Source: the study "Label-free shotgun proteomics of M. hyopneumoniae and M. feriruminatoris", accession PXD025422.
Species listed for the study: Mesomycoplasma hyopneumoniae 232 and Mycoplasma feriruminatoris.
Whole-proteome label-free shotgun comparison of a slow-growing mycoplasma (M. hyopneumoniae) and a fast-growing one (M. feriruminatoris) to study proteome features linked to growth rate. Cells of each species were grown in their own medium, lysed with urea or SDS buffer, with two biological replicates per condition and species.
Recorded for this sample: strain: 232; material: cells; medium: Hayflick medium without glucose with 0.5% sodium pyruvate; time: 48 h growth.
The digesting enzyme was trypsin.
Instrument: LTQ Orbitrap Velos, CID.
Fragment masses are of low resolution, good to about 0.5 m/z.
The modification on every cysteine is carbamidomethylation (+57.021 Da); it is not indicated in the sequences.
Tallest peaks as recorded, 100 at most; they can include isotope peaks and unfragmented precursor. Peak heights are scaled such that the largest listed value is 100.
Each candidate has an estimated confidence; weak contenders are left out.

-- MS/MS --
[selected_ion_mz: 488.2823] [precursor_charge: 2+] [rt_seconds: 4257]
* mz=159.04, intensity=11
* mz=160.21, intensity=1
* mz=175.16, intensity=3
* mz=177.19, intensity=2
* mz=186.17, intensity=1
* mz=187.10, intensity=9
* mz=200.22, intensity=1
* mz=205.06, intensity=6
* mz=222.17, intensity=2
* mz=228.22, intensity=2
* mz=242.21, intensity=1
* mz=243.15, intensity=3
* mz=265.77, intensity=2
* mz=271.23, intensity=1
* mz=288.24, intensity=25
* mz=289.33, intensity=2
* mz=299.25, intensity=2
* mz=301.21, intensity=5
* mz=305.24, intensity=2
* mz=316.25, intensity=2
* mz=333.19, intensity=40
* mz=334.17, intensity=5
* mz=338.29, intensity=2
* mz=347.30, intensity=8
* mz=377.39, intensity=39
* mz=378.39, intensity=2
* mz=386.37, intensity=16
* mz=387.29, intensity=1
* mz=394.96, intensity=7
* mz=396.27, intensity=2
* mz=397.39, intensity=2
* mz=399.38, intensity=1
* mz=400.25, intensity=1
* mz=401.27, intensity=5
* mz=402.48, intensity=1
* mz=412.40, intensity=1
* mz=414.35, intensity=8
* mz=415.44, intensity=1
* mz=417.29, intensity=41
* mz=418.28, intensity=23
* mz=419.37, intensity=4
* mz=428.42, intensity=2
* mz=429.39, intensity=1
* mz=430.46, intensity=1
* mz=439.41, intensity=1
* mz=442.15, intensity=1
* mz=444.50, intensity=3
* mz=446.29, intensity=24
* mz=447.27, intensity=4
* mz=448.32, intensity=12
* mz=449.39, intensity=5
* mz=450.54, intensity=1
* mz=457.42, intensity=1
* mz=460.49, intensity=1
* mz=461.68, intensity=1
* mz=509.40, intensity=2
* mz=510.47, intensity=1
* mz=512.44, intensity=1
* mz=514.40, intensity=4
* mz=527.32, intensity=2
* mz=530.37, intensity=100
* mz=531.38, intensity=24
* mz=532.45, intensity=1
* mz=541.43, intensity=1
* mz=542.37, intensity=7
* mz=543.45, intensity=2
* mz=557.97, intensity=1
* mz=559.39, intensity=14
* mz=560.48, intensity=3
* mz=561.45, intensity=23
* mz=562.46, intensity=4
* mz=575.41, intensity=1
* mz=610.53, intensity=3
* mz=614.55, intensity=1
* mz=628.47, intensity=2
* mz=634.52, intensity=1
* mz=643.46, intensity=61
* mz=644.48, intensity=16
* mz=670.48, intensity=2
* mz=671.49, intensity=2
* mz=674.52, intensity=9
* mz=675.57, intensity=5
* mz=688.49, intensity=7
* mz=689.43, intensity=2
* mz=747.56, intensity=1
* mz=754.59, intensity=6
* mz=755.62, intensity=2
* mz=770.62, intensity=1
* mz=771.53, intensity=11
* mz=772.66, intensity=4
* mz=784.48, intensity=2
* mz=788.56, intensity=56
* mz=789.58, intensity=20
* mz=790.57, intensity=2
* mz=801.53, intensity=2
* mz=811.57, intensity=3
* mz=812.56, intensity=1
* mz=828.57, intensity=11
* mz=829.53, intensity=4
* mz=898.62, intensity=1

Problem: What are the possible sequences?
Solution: FGQILEIR
Estimated confidence: fairly high

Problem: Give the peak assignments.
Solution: y4 (530.37); y5 (643.46); y3 (417.29); b3 (333.19); y6-H2O(2+) (377.39); y2 (288.24); y4 isotope (531.38); b4 (446.29); y6(2+) (386.37); y5 isotope (644.48); b5 (559.39); y6 (771.53); y7 (828.57); b2-H2O (187.10); b5-NH3 (542.37); b6 (688.49); b2 (205.06); y6 isotope (772.66); b4 isotope (447.27); y7 isotope (829.53); y7-NH3 (811.57); y1 (175.16); b5 isotope (560.48); b7 (801.53); b5-NH3 isotope (543.45); b6 isotope (689.43); y7-NH3 isotope (812.56)

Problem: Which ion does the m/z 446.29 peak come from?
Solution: The peak at m/z 446.29 is the ion b4, which here means the first 4 residues (FGQI), charge 1+.

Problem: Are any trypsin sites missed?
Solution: None.

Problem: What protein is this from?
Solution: Phenylalanine--tRNA ligase beta subunit (pheT, Q601U6, Mesomycoplasma hyopneumoniae), residues 47 to 54.